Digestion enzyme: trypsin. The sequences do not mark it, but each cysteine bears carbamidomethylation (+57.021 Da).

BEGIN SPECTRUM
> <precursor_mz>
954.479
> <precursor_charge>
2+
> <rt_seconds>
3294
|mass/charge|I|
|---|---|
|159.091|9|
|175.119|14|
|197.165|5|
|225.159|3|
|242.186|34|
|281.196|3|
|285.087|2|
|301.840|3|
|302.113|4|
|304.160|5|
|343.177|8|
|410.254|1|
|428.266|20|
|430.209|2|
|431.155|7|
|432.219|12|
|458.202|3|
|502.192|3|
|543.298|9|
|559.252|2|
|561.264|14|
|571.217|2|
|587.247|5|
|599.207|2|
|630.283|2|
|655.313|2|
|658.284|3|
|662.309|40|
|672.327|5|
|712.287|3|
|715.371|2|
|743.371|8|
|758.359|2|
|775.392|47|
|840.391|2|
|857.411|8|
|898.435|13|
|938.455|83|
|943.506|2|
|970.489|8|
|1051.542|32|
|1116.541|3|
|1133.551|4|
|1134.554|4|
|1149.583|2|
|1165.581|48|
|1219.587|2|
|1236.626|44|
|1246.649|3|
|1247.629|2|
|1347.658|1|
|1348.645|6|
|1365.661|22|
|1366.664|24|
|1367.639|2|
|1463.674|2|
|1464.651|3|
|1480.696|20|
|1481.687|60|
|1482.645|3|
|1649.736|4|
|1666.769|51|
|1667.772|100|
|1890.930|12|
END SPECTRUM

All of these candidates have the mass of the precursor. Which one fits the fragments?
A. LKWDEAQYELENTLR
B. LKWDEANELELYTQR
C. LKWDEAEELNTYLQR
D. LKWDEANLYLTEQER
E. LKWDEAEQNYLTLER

The answer is LKWDEANLYLTEQER, option D. Match counts for b and y ions: 11 for A, 13 for B, 11 for C, 22 for D and 12 for E.

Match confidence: 99%
Peak labels: 159.091 [imm. W] | 175.119 [y1] | 225.159 [b2-NH3] | 242.186 [b2] | 302.113 [int(WD)] | 304.160 [y2] | 410.254 [b3-H2O] | 428.266 [b3] | 430.209 [int(KWD)] | 431.155 [int(WDE)] | 432.219 [y3] | 502.192 [int(WDEA)] | 543.298 [b4] | 559.252 [int(KWDE)] | 561.264 [y4] | 655.313 [b5-NH3] | 662.309 [y5] | 672.327 [b5] | 715.371 [a6] | 743.371 [b6] | 758.359 [y6-NH3] | 775.392 [y6] | 840.391 [b7-NH3] | 857.411 [b7] | 938.455 [y7] | 970.489 [b8] | 1051.542 [y8] | 1116.541 [b9-NH3] | 1133.551 [b9] | 1134.554 [b9 isotope] | 1165.581 [y9] | 1219.587 [y10-NH3] | 1236.626 [y10] | 1246.649 [b10] | 1347.658 [y11-H2O] | 1348.645 [y11-NH3] | 1365.661 [y11] | 1366.664 [y11 isotope] | 1463.674 [y12-NH3] | 1480.696 [y12] | 1649.736 [y13-NH3] | 1666.769 [y13] | 1667.772 [y13 isotope]